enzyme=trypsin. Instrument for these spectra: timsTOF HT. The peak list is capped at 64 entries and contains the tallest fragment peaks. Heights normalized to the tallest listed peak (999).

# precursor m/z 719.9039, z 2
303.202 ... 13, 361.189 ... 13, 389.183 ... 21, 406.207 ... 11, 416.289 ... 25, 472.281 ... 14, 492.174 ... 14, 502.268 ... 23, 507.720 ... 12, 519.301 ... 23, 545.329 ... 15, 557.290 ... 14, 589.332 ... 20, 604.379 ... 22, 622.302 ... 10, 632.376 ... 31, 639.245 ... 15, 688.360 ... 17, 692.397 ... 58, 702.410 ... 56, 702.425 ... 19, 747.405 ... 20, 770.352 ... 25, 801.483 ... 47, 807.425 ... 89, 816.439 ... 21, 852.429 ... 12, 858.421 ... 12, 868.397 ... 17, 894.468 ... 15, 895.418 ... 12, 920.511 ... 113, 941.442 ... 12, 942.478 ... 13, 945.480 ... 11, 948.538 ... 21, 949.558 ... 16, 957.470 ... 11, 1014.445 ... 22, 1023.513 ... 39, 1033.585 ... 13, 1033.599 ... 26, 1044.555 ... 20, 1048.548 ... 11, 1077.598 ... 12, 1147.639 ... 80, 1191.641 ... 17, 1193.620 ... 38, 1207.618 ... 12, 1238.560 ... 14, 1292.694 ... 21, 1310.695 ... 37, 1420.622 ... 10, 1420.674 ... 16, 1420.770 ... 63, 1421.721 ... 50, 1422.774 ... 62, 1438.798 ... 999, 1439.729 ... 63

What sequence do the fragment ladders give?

Taking the precursor at m/z 719.9039 with its charge of 2+, we get a neutral mass of 1437.793 Da.

y series, read from the C-terminus, starting from water plus a proton (19.018):
y(n) 303.202: +284.184 = a gap, perhaps K + R
y(n) 416.289: +113.087 = L/I
y(n) 545.329: +129.040 = E
y(n) 692.397: +147.068 = F
y(n) 807.425: +115.028 = D
y(n) 920.511: +113.086 = L/I
y(n) 1033.599: +113.088 = L/I
y(n) 1147.639: +114.040 = N
y(n) 1310.695: +163.056 = Y
Subtracting the last y ion from MH+: 128.11 = K

Reading from the N-terminal end, the b series starts at a proton (1.007):
b(n) 406.207: +405.200 = a gap, left open
b(n) 519.301: +113.094 = L/I
b(n) 632.376: +113.075 = L/I
b(n) 747.405: +115.029 = D
b(n) 894.468: +147.063 = F
b(n) 1023.513: +129.045 = E
b(n) 1193.620: +170.107 = a gap, perhaps A + V, or G + L/I
b(n) 1292.694: +99.074 = V
From the final b ion to the full peptide (MH+, water subtracted): 128.10 = K

Between the cleavages of b 1193.620 and y 303.202, by the precursor mass: 57.01 = G

The matching peptide is KYNLIDFELGVK; 1437.787 Da is its calculated mass. The ladders do not distinguish L from I.

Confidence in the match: almost certain, 99%
Annotated peaks: y3 = 303.202 | y4 = 416.289 | y5 = 545.329 | y6 = 692.397 | y7 = 807.425 | y8 = 920.511 | y9 = 1033.599 | y10 = 1147.639 | y11 = 1310.695 | b3 = 406.207 | b4 = 519.301 | b5 = 632.376 | b6 = 747.405 | b7 = 894.468 | b8 = 1023.513 | b10 = 1193.620 | b11 = 1292.694 | b3-NH3 = 389.183 | b4-NH3 = 502.268 | a5 = 604.379 | precursor = 1438.798